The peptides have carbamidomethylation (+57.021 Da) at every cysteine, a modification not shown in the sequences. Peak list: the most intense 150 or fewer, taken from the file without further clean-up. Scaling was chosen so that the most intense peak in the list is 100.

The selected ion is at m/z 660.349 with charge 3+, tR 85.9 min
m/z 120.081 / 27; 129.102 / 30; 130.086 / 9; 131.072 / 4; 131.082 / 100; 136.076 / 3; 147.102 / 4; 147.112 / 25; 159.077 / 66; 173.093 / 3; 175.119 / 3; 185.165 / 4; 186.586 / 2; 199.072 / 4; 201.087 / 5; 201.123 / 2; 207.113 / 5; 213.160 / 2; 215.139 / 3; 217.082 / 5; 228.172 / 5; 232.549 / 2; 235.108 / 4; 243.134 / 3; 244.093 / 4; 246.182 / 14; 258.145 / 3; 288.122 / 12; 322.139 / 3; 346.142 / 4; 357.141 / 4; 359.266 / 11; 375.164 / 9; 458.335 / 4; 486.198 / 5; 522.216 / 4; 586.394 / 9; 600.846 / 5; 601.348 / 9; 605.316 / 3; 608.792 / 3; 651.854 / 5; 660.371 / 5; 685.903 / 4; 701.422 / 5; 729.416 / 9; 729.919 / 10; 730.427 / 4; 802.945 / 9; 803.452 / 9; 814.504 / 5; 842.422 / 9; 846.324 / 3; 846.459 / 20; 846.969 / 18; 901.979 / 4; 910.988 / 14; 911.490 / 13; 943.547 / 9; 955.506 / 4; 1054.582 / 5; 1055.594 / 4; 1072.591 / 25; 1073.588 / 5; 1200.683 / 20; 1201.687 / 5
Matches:
1. SAESFSAVKEELDQVLVK (0.99)
Modified residues: none
Explained intensity: 84%
Protein: WIT1/2 N-terminal helical bundle domain-containing protein (LOC101256605, A0A3Q7I6K7)
Taxon: Solanum lycopersicum
Neutral mass: 1978.025 Da
Residues the ladder does not order: S1-A2, A7-V8
Peak identities: 120.081 [imm F]; 129.102 [y1-H2O]; 130.086 [y1-NH3]; 131.082 [a2]; 147.112 [y1]; 159.077 [b2]; 173.093 [internal AE-CO]; 185.165 [internal VL-CO]; 199.072 [internal ES-H2O]; 201.087 [internal AE]; 207.113 [internal SF-CO]; 213.160 [internal VL]; 215.139 [internal EL-CO]; 217.082 [internal ES]; 228.172 [y2-H2O]; 235.108 [internal SF]; 243.134 [internal EL]; 244.093 [internal DQ]; 246.182 [y2]; 258.145 [internal KE]; 288.122 [b3]; 322.139 [internal SFS]; 357.141 [b4-H2O]; 359.266 [y3]; 458.335 [y4]; 522.216 [b5]; 586.394 [y5]; 600.846 [y10++]; 685.903 [y12++]; 701.422 [y6]; 729.416 [y13++]; 729.919 [y13++ isotope]; 802.945 [y14++]; 803.452 [y14++ isotope]; 814.504 [y7]; 846.459 [y15++]; 901.979 [y16-H2O++]; 910.988 [y16++]; 911.490 [y16++ isotope]; 943.547 [y8]; 1054.582 [y9-H2O]; 1055.594 [y9-H2O isotope]; 1072.591 [y9]; 1073.588 [y9 isotope]; 1200.683 [y10]; 1201.687 [y10 isotope]

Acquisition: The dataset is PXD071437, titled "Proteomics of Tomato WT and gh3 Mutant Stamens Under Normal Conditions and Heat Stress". Biological source: Solanum lycopersicum. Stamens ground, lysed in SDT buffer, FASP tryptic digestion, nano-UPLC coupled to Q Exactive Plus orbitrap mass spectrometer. The digest was prepared with trypsin.